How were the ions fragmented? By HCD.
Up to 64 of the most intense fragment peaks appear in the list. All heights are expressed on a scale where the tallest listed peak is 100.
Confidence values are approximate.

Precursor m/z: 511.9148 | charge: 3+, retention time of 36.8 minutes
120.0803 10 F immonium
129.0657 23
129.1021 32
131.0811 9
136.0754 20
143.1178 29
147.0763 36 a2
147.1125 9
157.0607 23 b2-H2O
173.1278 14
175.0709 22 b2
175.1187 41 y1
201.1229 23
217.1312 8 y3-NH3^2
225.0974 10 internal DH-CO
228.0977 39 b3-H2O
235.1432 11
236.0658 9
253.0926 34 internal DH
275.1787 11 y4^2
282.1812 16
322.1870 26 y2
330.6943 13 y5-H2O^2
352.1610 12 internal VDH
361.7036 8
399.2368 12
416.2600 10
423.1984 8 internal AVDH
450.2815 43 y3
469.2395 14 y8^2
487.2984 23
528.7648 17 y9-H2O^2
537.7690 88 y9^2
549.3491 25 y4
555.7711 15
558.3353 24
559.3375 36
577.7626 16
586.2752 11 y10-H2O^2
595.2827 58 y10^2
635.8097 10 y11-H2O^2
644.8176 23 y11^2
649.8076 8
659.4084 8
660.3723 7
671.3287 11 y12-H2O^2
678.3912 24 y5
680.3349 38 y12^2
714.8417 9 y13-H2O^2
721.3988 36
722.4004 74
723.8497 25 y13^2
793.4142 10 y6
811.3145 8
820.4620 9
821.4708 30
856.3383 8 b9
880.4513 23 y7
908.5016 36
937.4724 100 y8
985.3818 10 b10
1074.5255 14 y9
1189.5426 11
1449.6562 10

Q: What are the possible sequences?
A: SSAVDHGSDEVKFR
Confidence in the match: 0.99

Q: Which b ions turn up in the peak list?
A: b2, b9 and b10.

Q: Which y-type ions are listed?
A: y1, y2, y3, y4, y5, y6, y7, y8, y9, y10, y11, y12 and y13.

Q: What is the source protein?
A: T-complex protein 1 subunit beta (CCT2, P78371), residues 143 to 156.